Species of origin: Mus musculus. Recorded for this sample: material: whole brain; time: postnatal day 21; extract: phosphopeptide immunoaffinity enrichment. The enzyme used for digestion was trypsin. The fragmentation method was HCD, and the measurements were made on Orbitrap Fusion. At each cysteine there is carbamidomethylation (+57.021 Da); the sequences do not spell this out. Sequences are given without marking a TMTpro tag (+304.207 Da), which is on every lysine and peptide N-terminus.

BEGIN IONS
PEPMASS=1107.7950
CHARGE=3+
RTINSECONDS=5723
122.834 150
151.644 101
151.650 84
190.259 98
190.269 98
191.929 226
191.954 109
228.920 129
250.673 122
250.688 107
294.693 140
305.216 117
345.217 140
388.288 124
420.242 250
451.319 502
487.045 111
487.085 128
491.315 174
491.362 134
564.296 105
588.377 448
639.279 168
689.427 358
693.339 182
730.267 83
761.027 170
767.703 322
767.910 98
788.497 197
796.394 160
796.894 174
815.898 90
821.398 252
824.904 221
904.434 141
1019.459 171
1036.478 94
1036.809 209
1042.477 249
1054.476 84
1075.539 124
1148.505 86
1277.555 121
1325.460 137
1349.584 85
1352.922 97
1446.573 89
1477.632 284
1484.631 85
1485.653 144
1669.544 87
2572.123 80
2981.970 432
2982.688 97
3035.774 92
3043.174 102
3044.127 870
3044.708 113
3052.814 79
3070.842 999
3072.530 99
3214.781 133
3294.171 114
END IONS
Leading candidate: DGSEQT(ph)DEEAEGPFS(ph)DDEMVTHK
Conf.: 99%
Chemical formula: C119[13C]14H205N29[15N]4O59P2S | Calculated mass: 3320.3602 Da | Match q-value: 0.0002 | Taxon: Mus musculus | Measured neutral mass: 3320.363 Da
Fragment assignments:
451.319 y1
588.377 y2
689.427 y3
1477.632 b11-H3PO4
821.398 b5
420.242 b1
824.904 y12-H3PO4++
788.497 y4
693.339 b4
796.894 y11-H3PO4++ M+1
1019.459 b7-H3PO4
796.394 y11-H3PO4++
904.434 b6-H3PO4
345.217 y3++
294.693 y2++
1277.555 b9-H3PO4
305.216 whole tag
564.296 b3
1446.573 b10
1148.505 b8-H3PO4